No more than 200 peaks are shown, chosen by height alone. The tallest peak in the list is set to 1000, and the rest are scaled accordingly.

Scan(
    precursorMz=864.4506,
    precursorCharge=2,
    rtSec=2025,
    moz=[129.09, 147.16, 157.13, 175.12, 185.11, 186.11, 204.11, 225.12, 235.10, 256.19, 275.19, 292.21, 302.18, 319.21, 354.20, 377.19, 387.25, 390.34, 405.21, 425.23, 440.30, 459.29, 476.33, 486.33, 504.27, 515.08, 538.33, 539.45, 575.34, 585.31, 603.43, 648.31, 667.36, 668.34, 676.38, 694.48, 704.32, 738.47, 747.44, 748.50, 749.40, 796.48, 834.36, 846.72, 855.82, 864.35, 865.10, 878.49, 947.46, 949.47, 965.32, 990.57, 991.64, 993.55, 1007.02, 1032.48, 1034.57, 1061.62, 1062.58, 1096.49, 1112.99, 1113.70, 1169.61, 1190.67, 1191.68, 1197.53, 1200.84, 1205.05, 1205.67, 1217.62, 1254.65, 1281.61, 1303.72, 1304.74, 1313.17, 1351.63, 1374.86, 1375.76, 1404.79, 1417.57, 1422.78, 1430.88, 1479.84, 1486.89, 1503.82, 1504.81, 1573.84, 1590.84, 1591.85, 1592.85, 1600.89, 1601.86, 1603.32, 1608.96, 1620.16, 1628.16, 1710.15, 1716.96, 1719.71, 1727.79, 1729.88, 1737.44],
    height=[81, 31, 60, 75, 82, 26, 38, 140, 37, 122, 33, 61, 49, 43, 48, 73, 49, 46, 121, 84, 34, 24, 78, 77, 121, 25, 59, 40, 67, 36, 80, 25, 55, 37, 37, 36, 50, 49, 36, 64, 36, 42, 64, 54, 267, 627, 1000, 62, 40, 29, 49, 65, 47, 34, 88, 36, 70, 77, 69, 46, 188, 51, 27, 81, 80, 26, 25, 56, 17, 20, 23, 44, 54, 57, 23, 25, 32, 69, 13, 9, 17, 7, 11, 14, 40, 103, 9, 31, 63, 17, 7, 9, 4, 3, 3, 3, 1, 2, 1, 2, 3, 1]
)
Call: HSEALEALETSIKGSR
How sure: 99%
Modifications: none
Elemental formula: C72H122N22O27
Monoisotopic mass: 1726.8850 Da
Bonds covered: 11 of 15
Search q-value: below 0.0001
From protein: FERM, ARHGEF and pleckstrin domain-containing protein 1 (Farp1, F8VPU2)
Organism: Mus musculus
Residues whose order the peaks leave open: L8-E9, T10-I12, G14-S15
Ion assignments:
y1	175.12
y3	319.21
y7	748.50
y9	990.57
y10	1061.62
y11	1190.67
y12	1303.72
y13	1374.86
y14	1503.82
y15	1590.84
b2	225.12
b3	354.20
b4	425.23
b5	538.33
b6	667.36
b7	738.47
b12	1281.61
y1-H2O	157.13
y3-NH3	302.18
y14-NH3	1486.89
y15-NH3	1573.84
p-H2O^2	855.82
y7 isotope	749.40
y9 isotope	991.64

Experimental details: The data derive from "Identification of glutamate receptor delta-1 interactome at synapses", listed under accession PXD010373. Source species: Mus musculus. For digestion, trypsin was used. Fragmentation by HCD; spectra measured on Orbitrap Fusion Lumos. Fragment tolerance: 0.5 m/z.